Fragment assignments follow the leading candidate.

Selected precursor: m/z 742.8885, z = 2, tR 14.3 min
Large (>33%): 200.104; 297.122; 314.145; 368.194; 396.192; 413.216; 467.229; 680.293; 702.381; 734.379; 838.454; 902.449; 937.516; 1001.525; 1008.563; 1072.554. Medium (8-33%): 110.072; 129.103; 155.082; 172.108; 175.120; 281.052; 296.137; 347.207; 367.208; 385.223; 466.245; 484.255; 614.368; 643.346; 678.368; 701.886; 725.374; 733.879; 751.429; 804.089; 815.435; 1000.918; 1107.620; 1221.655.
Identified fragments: 110.072 (immonium H), 172.108 (a2), 175.120 (y1), 200.104 (b2), 296.137 (b3-H2O), 297.122 (b3-NH3), 314.145 (b3), 347.207 (y3), 385.223 (a4), 396.192 (b4-NH3), 413.216 (b4), 466.245 (b5-H2O), 467.229 (b5-NH3), 484.255 (b5), 614.368 (y6-CH4SO), 643.346 (y12 2+), 678.368 (y6), 733.879 (prec-H2O 2+), 734.379 (prec-NH3 2+), 751.429 (y7-CH4SO), 815.435 (y7), 838.454 (y8-CH4SO), 902.449 (y8), 1001.525 (y9), 1008.563 (y10-CH4SO), 1072.554 (y10)
Proposed sequence: QANVAVSHAM[Oxidation]LATR
Confidence in the match: 99%
Also possible: none in contention
Modifications: oxidation on M10
Matched intensity: 72%
Protein: Mitochondrial inner membrane i-AAA protease supercomplex subunit YME1 (YME1, P32795)
Protein positions: 94-107
Observed mass: 1483.762 Da

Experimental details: Taxon: Saccharomyces cerevisiae. Recorded for this sample: material: mitochondria; genotype: fmp40 deletion; method: Orbitrap Exploris 480, DDA positive mode. Protease: trypsin. Fragmented by HCD.